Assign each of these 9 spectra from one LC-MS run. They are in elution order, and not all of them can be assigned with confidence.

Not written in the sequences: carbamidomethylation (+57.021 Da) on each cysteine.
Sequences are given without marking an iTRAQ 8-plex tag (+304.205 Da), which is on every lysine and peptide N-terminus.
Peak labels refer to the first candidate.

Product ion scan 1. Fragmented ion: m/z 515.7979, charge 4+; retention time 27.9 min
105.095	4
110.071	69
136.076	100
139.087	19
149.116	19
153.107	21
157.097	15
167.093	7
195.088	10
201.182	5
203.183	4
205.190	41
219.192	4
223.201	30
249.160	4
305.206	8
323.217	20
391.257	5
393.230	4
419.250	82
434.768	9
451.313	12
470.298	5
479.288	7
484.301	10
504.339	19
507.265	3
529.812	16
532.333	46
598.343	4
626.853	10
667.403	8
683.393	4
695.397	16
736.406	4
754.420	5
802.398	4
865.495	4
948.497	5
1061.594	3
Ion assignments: none
Proposed sequence: no reliable match

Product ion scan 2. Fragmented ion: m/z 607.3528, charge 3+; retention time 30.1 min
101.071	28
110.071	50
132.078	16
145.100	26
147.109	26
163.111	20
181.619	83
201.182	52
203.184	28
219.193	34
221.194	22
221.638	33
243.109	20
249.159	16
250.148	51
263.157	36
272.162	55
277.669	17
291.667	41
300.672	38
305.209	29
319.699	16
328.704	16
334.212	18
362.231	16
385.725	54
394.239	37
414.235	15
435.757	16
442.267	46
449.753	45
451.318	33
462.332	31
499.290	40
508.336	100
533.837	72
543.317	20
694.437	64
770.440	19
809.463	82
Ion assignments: none
Proposed sequence: no confident match

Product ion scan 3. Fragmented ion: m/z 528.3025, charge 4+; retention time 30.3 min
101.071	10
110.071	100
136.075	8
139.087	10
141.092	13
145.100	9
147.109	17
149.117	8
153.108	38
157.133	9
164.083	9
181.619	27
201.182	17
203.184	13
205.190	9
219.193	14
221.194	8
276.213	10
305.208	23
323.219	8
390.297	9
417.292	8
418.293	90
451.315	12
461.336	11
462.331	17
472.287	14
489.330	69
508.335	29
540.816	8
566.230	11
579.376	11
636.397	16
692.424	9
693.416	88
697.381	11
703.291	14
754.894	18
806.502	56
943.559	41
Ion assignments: none
Proposed sequence: not identified

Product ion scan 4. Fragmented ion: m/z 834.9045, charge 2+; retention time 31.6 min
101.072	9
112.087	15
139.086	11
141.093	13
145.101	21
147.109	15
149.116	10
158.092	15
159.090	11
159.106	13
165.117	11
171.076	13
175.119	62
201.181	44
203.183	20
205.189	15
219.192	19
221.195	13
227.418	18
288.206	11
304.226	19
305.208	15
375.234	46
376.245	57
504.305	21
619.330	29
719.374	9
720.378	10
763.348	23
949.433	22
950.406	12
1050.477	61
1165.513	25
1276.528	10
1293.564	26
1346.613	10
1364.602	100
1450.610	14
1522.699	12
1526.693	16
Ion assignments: 175.119 -> y1+ | 288.206 -> y2+ | 375.234 -> y3+ | 763.348 -> y7+ | 949.433 -> y8+ | 1050.477 -> y9+ | 1165.513 -> y10+ | 1293.564 -> y11+ | 376.245 -> b1+ | 504.305 -> b2+ | 619.330 -> b3+ | 720.378 -> b4+ | 158.092 -> y1-NH3+ | 1276.528 -> y11-NH3+ | 1364.602 -> b10-NH3+ | 101.072 -> immonium Q | 112.087 -> immonium R-NH3 | 159.090 -> immonium W
Proposed sequence: AQN[Deamidated]TWGCGNSLR
Match confidence: 99%
Modified residues: deamidation on N3 | Chemical formula: C62[13C]7H109N22[15N]O23S | Share of listed intensity explained: 62% | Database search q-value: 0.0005 | Order taken from the database: G6-N9

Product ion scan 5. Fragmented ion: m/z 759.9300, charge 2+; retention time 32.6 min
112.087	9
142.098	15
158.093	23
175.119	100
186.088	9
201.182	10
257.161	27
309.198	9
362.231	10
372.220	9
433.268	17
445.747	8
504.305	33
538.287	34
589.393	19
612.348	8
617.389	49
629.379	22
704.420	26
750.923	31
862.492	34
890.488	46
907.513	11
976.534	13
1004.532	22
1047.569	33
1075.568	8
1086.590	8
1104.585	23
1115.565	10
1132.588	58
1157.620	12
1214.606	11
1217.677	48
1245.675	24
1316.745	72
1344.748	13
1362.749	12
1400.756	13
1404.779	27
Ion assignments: none
Proposed sequence: no confident match

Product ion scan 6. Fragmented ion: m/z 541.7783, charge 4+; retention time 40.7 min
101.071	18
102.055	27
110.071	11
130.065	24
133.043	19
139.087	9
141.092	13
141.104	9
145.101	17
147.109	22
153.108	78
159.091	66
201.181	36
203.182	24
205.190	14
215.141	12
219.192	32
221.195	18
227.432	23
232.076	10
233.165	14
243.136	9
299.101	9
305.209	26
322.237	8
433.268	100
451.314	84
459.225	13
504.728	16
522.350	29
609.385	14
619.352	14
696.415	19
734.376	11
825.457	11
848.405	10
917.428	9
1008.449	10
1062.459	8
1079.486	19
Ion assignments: 451.314 -> y1+ | 522.350 -> y2+ | 609.385 -> y3+ | 696.415 -> y4+ | 825.457 -> y5+ | 433.268 -> b1+ | 619.352 -> b2+ | 734.376 -> b3+ | 848.405 -> b4+ | 1008.449 -> b5+ | 1079.486 -> b6+ | 1062.459 -> b6-NH3+ | 101.071 -> immonium Q | 102.055 -> immonium E | 133.043 -> immonium C(cam) | 159.091 -> immonium W | 305.209 -> tag ion
Proposed sequence: QWN[Deamidated]NCAFLESSAK
Match confidence: 90%
Next best: QWNN[Deamidated]CAFLESSAK [5%]
The site of the modification is ambiguous.
Modified residues: deamidation on N3 | Chemical formula: C81[13C]14H146N24[15N]2O29S | Share of listed intensity explained: 53% | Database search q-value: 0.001 | Order taken from the database: F7-L8

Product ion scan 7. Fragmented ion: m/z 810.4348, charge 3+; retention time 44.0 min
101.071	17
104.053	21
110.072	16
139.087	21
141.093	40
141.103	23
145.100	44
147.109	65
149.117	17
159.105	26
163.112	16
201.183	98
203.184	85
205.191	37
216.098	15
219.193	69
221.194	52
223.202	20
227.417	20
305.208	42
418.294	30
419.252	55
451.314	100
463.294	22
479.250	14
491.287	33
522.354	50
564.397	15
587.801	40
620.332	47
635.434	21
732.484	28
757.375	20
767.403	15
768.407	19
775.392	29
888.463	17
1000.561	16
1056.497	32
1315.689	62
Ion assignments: 451.314 -> y1+ | 522.354 -> y2+ | 635.434 -> y3+ | 419.252 -> b1+ | 888.463 -> b6+ | 757.375 -> b5-H2O+ | 101.071 -> immonium Q | 104.053 -> immonium M | 305.208 -> tag ion
Proposed sequence: NPDGSLSQAAMMQSALAK at M+1
Match confidence: 90%
Modified residues: only the fixed ones | Chemical formula: C88[13C]14H174N28[15N]2O33S2 | Share of listed intensity explained: 24% | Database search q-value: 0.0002 | Order taken from the database: P2-L6, S7-A15

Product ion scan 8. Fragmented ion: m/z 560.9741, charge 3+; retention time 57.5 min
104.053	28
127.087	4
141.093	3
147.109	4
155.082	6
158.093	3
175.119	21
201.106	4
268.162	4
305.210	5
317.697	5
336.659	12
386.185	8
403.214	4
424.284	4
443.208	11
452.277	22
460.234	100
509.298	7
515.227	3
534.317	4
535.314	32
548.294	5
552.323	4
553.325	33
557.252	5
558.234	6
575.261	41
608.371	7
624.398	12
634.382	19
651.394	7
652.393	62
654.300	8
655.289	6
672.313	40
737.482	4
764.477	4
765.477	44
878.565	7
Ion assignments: 175.119 -> y1+ | 403.214 -> y3+ | 460.234 -> y4+ | 575.261 -> y5+ | 672.313 -> y6+ | 336.659 -> y6++ | 452.277 -> b1+ | 553.325 -> b2+ | 652.393 -> b3+ | 765.477 -> b4+ | 878.565 -> b5+ | 158.093 -> y1-NH3+ | 386.185 -> y3-NH3+ | 443.208 -> y4-NH3+ | 558.234 -> y5-NH3+ | 655.289 -> y6-NH3+ | 535.314 -> b2-H2O+ | 634.382 -> b3-H2O+ | 424.284 -> a1+ | 624.398 -> a3+ | 737.482 -> a4+ | 127.087 -> internal GP-CO | 155.082 -> internal GP | 104.053 -> immonium M | 305.210 -> tag ion
Proposed sequence: FTVLLMPN[Deamidated]GPMR
Match confidence: 99%
Modified residues: deamidation on N8 | Chemical formula: C69[13C]7H125N18[15N]O19S2 | Share of listed intensity explained: 88% | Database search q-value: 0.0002 | Order taken from the database: P10-M11

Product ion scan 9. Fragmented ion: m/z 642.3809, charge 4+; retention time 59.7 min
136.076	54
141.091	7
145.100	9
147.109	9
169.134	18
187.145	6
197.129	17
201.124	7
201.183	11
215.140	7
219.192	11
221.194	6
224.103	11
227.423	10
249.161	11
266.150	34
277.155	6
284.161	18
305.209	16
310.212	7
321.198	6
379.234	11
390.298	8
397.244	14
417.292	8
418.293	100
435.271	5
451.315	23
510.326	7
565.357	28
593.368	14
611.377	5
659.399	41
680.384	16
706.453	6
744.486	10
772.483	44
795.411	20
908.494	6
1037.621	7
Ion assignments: 451.315 -> y1+ | 565.357 -> y2+ | 680.384 -> y3+ | 795.411 -> y4+ | 908.494 -> y5+ | 418.293 -> b1+ | 659.399 -> b4+ | 772.483 -> b5+ | 1037.621 -> b8-H2O+ | 390.298 -> a1+ | 744.486 -> a5+ | 169.134 -> internal PV-CO | 197.129 -> internal PV | 266.150 -> internal PVS-H2O | 277.155 -> internal LY | 284.161 -> internal PVS | 310.212 -> internal LPV | 397.244 -> internal LPVS | 510.326 -> internal PVSLL | 611.377 -> internal PVSLLT | 136.076 -> immonium Y | 305.209 -> tag ion
Proposed sequence: LPSGLPVSLLTLYLDN[Deamidated]NK
Match confidence: 90%
Modified residues: deamidation on N16 | Chemical formula: C104[13C]14H196N26[15N]2O34 | Share of listed intensity explained: 76% | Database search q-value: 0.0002 | Order taken from the database: P2-G4, P6-Y13

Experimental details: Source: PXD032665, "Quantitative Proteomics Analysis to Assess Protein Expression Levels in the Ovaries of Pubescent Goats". Sample: Capra hircus. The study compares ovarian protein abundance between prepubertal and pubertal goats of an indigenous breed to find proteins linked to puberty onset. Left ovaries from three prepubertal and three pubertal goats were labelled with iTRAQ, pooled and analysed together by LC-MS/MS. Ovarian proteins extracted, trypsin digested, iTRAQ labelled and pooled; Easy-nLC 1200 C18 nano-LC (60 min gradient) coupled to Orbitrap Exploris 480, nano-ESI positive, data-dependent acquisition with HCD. Recorded for this sample: strain: Anhui white goat; material: ovary; itraq mix: prepubertal and pubertal ovaries. The digest was prepared with trypsin.